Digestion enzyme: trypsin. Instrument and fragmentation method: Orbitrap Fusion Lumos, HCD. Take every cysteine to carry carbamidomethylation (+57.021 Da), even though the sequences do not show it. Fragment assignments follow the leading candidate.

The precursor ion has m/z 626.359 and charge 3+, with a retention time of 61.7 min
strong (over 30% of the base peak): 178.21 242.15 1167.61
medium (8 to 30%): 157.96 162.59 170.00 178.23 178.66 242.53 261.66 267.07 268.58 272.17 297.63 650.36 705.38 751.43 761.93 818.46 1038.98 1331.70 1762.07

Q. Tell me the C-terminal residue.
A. R (arginine).

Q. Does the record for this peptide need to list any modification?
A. Yes, the peptide carries a diglycine remnant of ubiquitin on K5.

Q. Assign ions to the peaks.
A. 242.15 is b2, 1167.61 is y10, 818.46 is y13++, 272.17 is y2, 705.38 is y11++, 761.93 is y12++, 650.36 is y5, 751.43 is y6, 261.66 is y4++

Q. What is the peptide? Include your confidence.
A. {"IQILK(gg)TSEVTQHLPR": 0.99}